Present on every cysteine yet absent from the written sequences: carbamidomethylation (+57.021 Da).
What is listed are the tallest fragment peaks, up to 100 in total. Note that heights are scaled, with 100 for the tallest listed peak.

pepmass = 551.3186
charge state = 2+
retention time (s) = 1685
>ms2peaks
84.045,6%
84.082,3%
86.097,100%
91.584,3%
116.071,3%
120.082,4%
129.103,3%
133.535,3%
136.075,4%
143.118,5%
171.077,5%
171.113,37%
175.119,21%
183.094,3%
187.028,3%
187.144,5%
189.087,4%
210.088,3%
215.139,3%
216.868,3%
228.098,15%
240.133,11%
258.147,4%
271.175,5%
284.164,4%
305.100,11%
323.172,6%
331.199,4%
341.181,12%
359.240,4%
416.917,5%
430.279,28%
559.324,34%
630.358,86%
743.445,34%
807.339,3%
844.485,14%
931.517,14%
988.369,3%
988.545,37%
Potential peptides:
  IGSTLAEAAIR (prob. 99%)
Modifications: none; Formula: C47H84N14O16; Protein: Ribosome-associated complex subunit SSZ1 (SMACR_01370, A0A8S8ZW18); Residues: 522-532; Organism: Sordaria macrospora
Assignments:
175.119 y1
359.240 y3
430.279 y4
559.324 y5
630.358 y6
743.445 y7
844.485 y8
931.517 y9
988.545 y10
171.113 b2
258.147 b3
271.175 y2-NH3
240.133 b3-H2O
341.181 b4-H2O
143.118 a2
171.077 int. ST-H2O
187.144 int. TL-CO
189.087 int. ST
215.139 int. TL
84.045 immonium E-H2O
86.097 immonium L/I

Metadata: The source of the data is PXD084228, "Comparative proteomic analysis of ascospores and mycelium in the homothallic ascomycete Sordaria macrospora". The sample is from Sordaria macrospora. Sample details: genotype: wild type; medium: SWG medium. Protease used: trypsin. Spectra were recorded on Q Exactive HF using HCD fragmentation.